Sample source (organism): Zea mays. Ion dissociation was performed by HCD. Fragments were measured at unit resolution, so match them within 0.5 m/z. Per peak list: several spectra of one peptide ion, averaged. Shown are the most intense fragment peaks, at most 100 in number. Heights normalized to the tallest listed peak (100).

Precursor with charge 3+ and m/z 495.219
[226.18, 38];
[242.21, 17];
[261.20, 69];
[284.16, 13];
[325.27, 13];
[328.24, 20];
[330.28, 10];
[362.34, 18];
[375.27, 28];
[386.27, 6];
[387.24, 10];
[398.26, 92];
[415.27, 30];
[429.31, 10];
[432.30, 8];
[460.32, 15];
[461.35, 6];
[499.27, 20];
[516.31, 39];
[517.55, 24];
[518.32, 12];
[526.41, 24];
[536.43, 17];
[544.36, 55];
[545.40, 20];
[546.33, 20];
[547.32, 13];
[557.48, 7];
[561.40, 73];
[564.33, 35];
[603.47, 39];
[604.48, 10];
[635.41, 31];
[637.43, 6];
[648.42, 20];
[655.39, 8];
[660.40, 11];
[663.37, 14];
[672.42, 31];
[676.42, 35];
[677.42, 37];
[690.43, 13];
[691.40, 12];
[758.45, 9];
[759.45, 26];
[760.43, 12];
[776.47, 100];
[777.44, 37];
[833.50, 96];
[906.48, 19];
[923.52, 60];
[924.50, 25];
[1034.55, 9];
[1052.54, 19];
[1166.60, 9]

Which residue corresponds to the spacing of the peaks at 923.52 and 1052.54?
With a residue mass of 129.04, glutamate (E) matches the gap of 129.02.

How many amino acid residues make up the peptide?
The peptide is 11 residues long.

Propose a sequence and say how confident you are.
WMNEFSQYHNK
Est. probability: 99%
Other contenders: none

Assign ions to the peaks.
776.47 y6; 398.26 y3; 561.40 y4; 261.20 y2; 923.52 y7; 603.47 b9-H2O^2; 777.44 y6+i; 415.27 b3-NH3; 759.45 y6-NH3; 924.50 y7+i; 906.48 y7-NH3 or b7-NH3; 1052.54 y8; 760.43 y6-NH3+i; 660.40 b10-H2O^2; 1166.60 y9; 758.45 y6-H2O; 1034.55 y8-H2O; 432.30 b3

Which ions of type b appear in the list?
b3.

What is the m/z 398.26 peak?
m/z 398.26 is assigned as y3, that is, the last 3 residues (HNK), charge 1+.

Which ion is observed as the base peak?
m/z 776.47 corresponds to y6, i.e. the last 6 residues (SQYHNK), charge 1+.

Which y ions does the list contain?
y2, y3, y4, y6, y7, y8 and y9.